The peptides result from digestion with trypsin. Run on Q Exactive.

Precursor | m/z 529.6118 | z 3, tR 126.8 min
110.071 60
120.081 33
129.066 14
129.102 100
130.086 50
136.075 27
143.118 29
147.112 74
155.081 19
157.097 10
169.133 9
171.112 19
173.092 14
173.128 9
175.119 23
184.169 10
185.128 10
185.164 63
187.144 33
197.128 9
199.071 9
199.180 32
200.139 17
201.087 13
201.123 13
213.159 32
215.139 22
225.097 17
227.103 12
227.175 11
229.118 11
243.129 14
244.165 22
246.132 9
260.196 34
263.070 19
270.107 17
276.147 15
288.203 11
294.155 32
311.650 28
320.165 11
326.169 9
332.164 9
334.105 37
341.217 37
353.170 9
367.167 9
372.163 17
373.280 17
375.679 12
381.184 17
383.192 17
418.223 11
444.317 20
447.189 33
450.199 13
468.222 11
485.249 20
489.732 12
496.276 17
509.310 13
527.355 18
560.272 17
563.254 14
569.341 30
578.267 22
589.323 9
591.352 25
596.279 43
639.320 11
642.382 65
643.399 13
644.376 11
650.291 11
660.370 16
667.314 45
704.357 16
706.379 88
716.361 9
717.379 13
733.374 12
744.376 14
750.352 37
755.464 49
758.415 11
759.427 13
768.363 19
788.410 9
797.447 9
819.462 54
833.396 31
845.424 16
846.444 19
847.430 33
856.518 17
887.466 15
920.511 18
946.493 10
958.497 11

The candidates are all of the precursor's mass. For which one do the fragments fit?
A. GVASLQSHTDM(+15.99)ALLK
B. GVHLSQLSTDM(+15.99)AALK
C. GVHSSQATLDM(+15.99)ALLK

C

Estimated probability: 99%
Ions assigned: 110.07 is immonium H; 129.10 is a(2); 130.09 is y(1)-NH3; 147.11 is y(1); 155.08 is AT-H2O internal; 157.10 is b(2); 173.09 is AT internal; 185.13 is AL internal; 187.14 is y(3)^2; 197.13 is TL-H2O internal; 199.18 is LL-CO internal; 201.12 is LD-CO internal; 215.14 is TL internal; 225.10 is HS internal; 227.18 is LL internal; 229.12 is LD internal; 260.20 is y(2); 263.07 is DM(+15.99) internal; 276.15 is b(3)-H2O; 294.16 is b(3); 332.16 is M(+15.99)AL internal; 334.11 is DM(+15.99)A internal; 373.28 is y(3); 375.68 is b(8)-H2O^2; 381.18 is b(4); 444.32 is y(4); 447.19 is LDM(+15.99)A internal; 468.22 is b(5); 489.73 is b(10)-H2O^2; 496.28 is y(9)^2; 527.36 is y(5)-CH4SO; 563.25 is b(11)-H2O^2; 578.27 is b(6)-H2O; 591.35 is y(5); 596.28 is b(6); 639.32 is a(7); 642.38 is y(6)-CH4SO; 650.29 is b(7)-NH3; 667.31 is b(7); 706.38 is y(6); 750.35 is b(8)-H2O; 755.46 is y(7)-CH4SO; 768.36 is b(8); 819.46 is y(7); 920.51 is y(8)